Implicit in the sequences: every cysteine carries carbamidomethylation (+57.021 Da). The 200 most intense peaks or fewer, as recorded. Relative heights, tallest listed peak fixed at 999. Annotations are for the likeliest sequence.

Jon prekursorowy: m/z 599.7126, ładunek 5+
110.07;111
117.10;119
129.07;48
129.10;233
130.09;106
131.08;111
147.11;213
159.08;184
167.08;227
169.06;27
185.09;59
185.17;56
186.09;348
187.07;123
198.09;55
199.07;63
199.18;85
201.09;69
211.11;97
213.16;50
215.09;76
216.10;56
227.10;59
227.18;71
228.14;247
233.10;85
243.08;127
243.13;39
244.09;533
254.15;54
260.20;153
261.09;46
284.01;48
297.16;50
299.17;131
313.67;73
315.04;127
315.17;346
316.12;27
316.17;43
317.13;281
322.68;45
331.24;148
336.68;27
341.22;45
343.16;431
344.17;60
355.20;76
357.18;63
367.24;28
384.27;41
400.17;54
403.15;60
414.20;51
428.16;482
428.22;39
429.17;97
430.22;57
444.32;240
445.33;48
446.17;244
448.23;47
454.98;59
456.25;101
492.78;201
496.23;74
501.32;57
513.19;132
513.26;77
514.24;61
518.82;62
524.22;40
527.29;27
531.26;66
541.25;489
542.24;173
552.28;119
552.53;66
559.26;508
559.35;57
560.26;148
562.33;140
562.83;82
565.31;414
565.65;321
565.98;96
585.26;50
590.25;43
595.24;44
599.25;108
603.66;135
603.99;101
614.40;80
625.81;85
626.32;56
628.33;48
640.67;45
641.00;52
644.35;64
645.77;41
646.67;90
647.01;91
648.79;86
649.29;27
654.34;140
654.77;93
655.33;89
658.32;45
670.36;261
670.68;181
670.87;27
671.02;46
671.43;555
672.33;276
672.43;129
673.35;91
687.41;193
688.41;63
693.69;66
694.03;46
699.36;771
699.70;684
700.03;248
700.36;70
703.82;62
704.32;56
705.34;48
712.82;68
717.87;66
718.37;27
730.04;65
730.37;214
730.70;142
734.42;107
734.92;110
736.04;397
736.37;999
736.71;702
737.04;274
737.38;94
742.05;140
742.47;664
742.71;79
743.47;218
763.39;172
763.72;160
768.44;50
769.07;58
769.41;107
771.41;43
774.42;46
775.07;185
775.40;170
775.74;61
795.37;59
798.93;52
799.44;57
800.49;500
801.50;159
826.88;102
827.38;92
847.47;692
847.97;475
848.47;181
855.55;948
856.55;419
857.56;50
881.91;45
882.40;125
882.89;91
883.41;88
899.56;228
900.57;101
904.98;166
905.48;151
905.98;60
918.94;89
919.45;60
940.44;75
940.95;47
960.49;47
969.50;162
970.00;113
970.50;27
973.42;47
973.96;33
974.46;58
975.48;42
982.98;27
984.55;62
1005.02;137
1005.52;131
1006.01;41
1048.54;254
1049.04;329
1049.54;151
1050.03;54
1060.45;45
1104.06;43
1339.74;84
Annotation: 147.11 -> y1, 260.20 -> y2, 331.24 -> y3, 444.32 -> y4, 559.35 -> y5, 687.41 -> y6, 800.49 -> y7, 899.56 -> y8, 518.82 -> y9 2+, 562.33 -> y10 2+, 1339.74 -> y12, 670.36 -> y12 2+, 734.42 -> y13 2+, 798.93 -> y14 2+, 847.47 -> y15 2+, 565.31 -> y15 3+, 904.98 -> y16 2+, 603.66 -> y16 3+, 969.50 -> y17 2+, 646.67 -> y17 3+, 1005.02 -> y18 2+, 1048.54 -> y19 2+, 699.36 -> y19 3+, 742.05 -> y20 3+, 775.07 -> y21 3+, 261.09 -> b2, 446.17 -> b4, 559.26 -> b5, 771.41 -> b7, 129.10 -> y1-H2O, 130.09 -> y1-NH3, 960.49 -> y17-H2O 2+, 1104.06 -> y20-NH3 2+, 243.08 -> b2-H2O, 428.16 -> b4-H2O, 541.25 -> b5-H2O, 654.34 -> b6-H2O, 233.10 -> a2, 531.26 -> a5, 131.08 -> int SA-CO, 159.08 -> int SA, 185.17 -> int IV-CO, 186.09 -> int GQ, 198.09 -> int QS-H2O, 199.18 -> int LI-CO, 201.09 -> int AE, 213.16 -> int IV, 216.10 -> int QS, 227.10 -> int PE, 227.18 -> int LI, 228.14 -> int VQ, 244.09 -> int QD, 297.16 -> int VQS-H2O, 299.17 -> int GQL, 315.17 -> int VQS, 316.12 -> int AED, 317.13 -> int MGQ, 341.22 -> int IVQ, 355.20 -> int PEK, 357.18 -> int IQD, 403.15 -> int SAED, 428.22 -> int QDIA, 430.22 -> int MGQL, 456.25 -> int VIQD, 110.07 -> H immonium, 316.17 -> int VQS isotope, 429.17 -> b4-H2O isotope, 445.33 -> y4 isotope, 560.26 -> b5 isotope, 562.83 -> y10 2+ isotope, 565.65 -> y15 3+ isotope, 565.98 -> y15 3+ 2nd isotope, 603.99 -> y16 3+ isotope, 647.01 -> y17 3+ isotope, 670.87 -> y12 2+ isotope, 688.41 -> y6 isotope, 699.70 -> y19 3+ isotope, 700.03 -> y19 3+ 2nd isotope, 700.36 -> y19 3+ 3rd isotope, 734.92 -> y13 2+ isotope, 775.40 -> y21 3+ isotope, 775.74 -> y21 3+ 2nd isotope, 799.44 -> y14 2+ isotope, 801.50 -> y7 isotope, 847.97 -> y15 2+ isotope, 848.47 -> y15 2+ 2nd isotope, 900.57 -> y8 isotope, 905.48 -> y16 2+ isotope, 905.98 -> y16 2+ 2nd isotope, 970.00 -> y17 2+ isotope, 970.50 -> y17 2+ 2nd isotope, 1005.52 -> y18 2+ isotope, 1049.04 -> y19 2+ isotope, 1049.54 -> y19 2+ 2nd isotope, 1050.03 -> y19 2+ 3rd isotope
Assignment: EMGQLIVQSAEDPEKSESHVIQDIALK (confident)
Mass error: +8.4 ppm; Explained intensity: 55%; Taxon: Homo sapiens; Observed mass: 2993.527 Da

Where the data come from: The sample originates from Homo sapiens. Proteins were digested with trypsin. The data were collected using HCD fragmentation.